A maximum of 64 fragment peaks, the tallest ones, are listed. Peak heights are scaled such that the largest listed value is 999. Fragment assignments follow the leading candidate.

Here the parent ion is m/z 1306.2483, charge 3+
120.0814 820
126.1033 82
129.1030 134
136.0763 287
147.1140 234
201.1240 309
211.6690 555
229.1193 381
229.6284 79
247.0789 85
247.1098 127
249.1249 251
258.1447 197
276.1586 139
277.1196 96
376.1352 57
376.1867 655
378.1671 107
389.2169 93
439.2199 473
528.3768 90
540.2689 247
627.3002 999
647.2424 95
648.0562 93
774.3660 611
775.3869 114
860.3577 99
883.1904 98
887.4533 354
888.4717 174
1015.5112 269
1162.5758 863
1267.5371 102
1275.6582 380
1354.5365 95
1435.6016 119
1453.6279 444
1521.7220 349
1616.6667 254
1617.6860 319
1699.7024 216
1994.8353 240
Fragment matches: 627.3002 (y5) | 1162.5758 (y9) | 120.0814 (imm(F)) | 376.1867 (b3) | 774.3660 (y6) | 439.2199 (y3) | 1453.6279 (b12) | 229.1193 (b2) | 1275.6582 (y10) | 887.4533 (y7) | 1521.7220 (y12) | 201.1240 (a2) | 136.0763 (imm(Y)) | 1015.5112 (y8) | 1616.6667 (b13) | 249.1249 (int(TF)) | 540.2689 (y4) | 147.1140 (y1) | 1699.7024 (b14-H2O) | 258.1447 (y2-H2O) | 276.1586 (y2) | 129.1030 (y1-H2O) | 1435.6016 (b12-H2O) | 378.1671 (int(TFE)) | 1267.5371 (b10) | 277.1196 (int(FE)) | 1354.5365 (b11) | 389.2169 (int(LFQ))
Interpretation: DLFMMAEYEHSVYTFETSDVDMLFQLFSTYEK
Certainty: 99%
Molecular formula: C179H254N36O57S3; Calculated monoisotopic mass: 3915.7246 Da; Precursor error: -0.4 ppm; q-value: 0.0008; From protein: Glycine--tRNA ligase alpha subunit (glyQ, P54380); Protein's organism: Bacillus subtilis; Measured neutral mass: 3915.723 Da; Order not shown by the fragments: D1-L2, M4-H10, T14-V20, D21-M22

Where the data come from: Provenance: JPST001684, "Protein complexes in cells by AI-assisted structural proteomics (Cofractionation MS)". Organism of origin: Bacillus subtilis subsp. subtilis str. 168. The sample: strain: 168. enzyme=trypsin. Measurements were performed with Q Exactive as the instrument.